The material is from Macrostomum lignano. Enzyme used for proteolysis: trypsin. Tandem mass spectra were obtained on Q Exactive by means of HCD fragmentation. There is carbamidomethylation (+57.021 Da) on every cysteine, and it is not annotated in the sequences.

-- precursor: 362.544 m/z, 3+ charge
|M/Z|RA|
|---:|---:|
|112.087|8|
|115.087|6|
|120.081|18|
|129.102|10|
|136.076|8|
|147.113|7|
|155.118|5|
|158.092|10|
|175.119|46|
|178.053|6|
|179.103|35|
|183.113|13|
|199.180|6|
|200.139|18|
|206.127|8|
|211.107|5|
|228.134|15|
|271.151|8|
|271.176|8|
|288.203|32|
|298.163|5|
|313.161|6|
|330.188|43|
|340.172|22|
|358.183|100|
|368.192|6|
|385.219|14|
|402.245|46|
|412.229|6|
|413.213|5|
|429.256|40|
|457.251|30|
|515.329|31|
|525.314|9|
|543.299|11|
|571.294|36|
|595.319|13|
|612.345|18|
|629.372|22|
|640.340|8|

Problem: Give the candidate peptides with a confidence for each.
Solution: RGGSVNLNLR
Confidence in the match: 99%
Lower-ranked matches: none found

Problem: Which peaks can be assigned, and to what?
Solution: 112.087 immonium R-NH3; 158.092 y1-NH3; 175.119 y1; 200.139 int NL-CO; 228.134 int NL; 271.151 b3; 271.176 y2-NH3; 288.203 y2; 330.188 a4; 340.172 b4-H2O; 358.183 b4; 385.219 y3-NH3; 402.245 y3; 429.256 a5; 457.251 b5; 515.329 y4; 543.299 a6; 571.294 b6; 612.345 y5-NH3; 629.372 y5